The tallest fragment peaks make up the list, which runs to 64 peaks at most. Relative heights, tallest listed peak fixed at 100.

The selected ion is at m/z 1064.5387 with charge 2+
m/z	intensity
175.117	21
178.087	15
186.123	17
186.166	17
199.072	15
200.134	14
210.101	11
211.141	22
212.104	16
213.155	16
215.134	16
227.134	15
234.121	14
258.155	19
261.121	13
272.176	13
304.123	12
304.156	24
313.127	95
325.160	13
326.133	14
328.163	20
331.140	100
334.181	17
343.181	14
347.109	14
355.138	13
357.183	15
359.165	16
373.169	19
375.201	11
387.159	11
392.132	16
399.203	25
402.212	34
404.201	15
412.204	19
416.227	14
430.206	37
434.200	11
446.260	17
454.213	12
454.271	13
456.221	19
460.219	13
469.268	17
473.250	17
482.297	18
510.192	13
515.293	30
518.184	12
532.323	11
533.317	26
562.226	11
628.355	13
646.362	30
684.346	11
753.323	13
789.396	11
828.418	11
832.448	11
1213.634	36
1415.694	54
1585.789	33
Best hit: GSWVLGLSDGSYLFNPIFR (90%)
Mods: none | Elemental formula: C101H146N24O27 | Monoisotopic mass: 2127.0789 Da | Share of listed intensity explained: 41% | Backbone bonds with an ion: 8 of 18 | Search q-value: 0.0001 | Neutral mass: 2127.063 Da | Residues the ladder does not order: G1-W3, G6-L7, S8-D9, G10-F14, P16-F18
Peak identities: [(175.12, "y1 +R"), (532.32, "y4 +PIF"), (646.36, "y5 +N"), (1213.63, "y10"), (1415.69, "y12 +SD"), (1585.79, "y14 +GL"), (331.14, "b3 +GSW"), (430.21, "b4 +V"), (515.29, "y4-NH3"), (313.13, "b3-H2O"), (412.20, "b4-H2O"), (402.21, "a4"), (373.17, "GLSD internal"), (375.20, "LFN internal")]

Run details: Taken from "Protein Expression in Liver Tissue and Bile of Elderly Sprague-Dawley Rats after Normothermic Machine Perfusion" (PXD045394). Derived from Rattus norvegicus. Recorded for this sample: strain: Sprague-Dawley; material: liver tissue. The proteins had been digested by trypsin. The data come from impact II.